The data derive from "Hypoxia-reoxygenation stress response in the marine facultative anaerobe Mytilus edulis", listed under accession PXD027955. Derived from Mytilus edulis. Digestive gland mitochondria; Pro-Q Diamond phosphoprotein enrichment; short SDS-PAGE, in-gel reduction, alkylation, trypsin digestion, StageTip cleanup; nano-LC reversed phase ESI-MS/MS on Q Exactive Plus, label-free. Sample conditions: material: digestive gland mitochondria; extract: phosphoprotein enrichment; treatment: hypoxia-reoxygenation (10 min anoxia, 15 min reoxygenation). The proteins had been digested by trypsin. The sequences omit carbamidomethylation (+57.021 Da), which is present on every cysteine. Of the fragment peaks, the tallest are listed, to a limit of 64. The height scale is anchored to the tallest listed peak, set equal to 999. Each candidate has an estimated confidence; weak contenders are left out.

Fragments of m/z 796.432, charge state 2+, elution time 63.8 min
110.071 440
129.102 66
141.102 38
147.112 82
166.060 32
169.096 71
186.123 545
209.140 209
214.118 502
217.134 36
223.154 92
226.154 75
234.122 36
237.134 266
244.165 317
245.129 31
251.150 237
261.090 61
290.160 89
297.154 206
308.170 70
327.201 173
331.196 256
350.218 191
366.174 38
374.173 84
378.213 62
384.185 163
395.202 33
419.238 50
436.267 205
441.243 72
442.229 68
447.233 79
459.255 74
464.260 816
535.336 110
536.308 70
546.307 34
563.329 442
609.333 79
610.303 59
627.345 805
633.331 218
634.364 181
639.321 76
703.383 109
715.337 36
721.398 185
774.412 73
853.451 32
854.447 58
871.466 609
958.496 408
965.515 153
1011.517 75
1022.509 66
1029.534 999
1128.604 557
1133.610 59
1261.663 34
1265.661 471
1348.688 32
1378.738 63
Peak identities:
* 147.11 = y1 +K
* 244.17 = y2 +P
* 331.20 = y3 +S
* 459.26 = y4 +Q
* 627.35 = y6 +PA
* 774.41 = y7 +F
* 871.47 = y8 +P
* 958.50 = y9 +S
* 1029.53 = y10 +A
* 1128.60 = y11 +V
* 1265.66 = y12 +H
* 633.33 = y12^2
* 1378.74 = y13 +I
* 214.12 = b2 +NV
* 327.20 = b3 +I
* 464.26 = b4 +H
* 563.33 = b5 +V
* 634.36 = b6 +A
* 721.40 = b7 +S
* 965.52 = b9 +PF
* 1133.61 = b11 +PA
* 1261.66 = b12 +Q
* 1348.69 = b13 +S
* 129.10 = y1-H2O
* 226.15 = y2-H2O
* 441.24 = y4-H2O
* 442.23 = y4-NH3
* 609.33 = y6-H2O
* 853.45 = y8-H2O
* 1011.52 = y10-H2O
* 447.23 = b4-NH3
* 546.31 = b5-NH3
* 703.38 = b7-H2O
* 186.12 = a2
* 436.27 = a4
* 535.34 = a5
* 141.10 = int PA-CO
* 169.10 = int PA
* 209.14 = int HV-CO
* 217.13 = int PF-CO
* 223.15 = int IH-CO
* 237.13 = int HV
* 245.13 = int PF
* 251.15 = int IH
* 297.15 = int PAQ
* 308.17 = int HVA
* 350.22 = int VIH
* 384.19 = int PAQS
* 395.20 = int HVAS
* 110.07 = imm. H
Candidate peptides:
1) NVIHVASPFPAQSPK (prob. 0.99)
Modified residues: none
Measured neutral mass: 1590.849 Da
Order taken from the database: N1-V2, P10-A11